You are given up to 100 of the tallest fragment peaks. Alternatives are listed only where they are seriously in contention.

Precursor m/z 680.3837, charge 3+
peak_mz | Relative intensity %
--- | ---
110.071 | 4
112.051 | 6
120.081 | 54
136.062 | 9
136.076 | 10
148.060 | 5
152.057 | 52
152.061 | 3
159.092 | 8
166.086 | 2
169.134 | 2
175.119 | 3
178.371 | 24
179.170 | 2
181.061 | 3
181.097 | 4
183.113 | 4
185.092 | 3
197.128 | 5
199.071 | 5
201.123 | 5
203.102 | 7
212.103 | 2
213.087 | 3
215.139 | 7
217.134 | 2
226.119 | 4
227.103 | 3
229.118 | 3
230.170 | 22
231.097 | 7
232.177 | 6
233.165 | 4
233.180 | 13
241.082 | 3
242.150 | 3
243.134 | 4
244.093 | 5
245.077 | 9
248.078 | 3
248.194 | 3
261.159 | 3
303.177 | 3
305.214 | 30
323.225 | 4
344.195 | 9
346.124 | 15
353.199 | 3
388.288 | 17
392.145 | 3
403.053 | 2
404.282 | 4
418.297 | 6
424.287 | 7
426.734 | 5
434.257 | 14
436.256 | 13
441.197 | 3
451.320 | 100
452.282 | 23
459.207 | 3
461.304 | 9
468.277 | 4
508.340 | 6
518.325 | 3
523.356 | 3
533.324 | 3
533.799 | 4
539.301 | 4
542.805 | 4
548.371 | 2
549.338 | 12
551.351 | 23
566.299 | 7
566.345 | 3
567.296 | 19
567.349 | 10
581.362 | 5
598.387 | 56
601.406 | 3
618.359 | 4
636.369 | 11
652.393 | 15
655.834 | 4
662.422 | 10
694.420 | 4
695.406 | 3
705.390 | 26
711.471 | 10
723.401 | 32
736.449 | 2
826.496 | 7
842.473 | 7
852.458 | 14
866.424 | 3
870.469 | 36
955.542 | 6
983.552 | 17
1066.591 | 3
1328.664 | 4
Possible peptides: {"(+304.21)-MLSSFLTEDLFK(+304.21)": "secure, 99%"}
PTMs: a TMTpro tag on the N-terminus and a TMTpro tag on K12
Molecular formula: C82[13C]14H153N15[15N]4O26S
Precursor error: -0.6 ppm
Cleavages seen: 11 of 11
Taxon: Mus musculus
Order not shown by the fragments: none
Peak labels:
y1: 451.320
y2: 598.387
y3: 711.471
y4: 826.496
y5: 955.542
b1: 436.256
b2: 549.338
b3: 636.369
b4: 723.401
b5: 870.469
b6: 983.552
b9: 1328.664
y2-NH3: 581.362
b3-H2O: 618.359
b4-H2O: 705.390
b5-H2O: 852.458
b7-H2O: 1066.591
a4: 695.406
a5: 842.473
internal-LS-H2O: 183.113
internal-LT-H2O: 197.128
internal-LS: 201.123
internal-TE-CO: 203.102
internal-TE-H2O: 213.087
internal-LT: 215.139
internal-DL: 229.118
internal-TE: 231.097
internal-FL-CO: 233.165
internal-ED: 245.077
internal-FL: 261.159
internal-TED: 346.124
internal-LTED: 459.207
F immonium: 120.081
intact tag: 305.214

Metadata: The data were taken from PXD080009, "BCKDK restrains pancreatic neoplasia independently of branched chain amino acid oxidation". This sample is of Mus musculus origin. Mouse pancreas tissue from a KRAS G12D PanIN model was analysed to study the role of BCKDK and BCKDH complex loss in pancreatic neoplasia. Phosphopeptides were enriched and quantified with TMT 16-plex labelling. The sample: material: pancreas tissue; extract: phosphopeptide enrichment (Fe-NTA). The proteins were cleaved with trypsin. The measurements used Orbitrap Fusion Lumos as the mass spectrometer and HCD for fragmentation.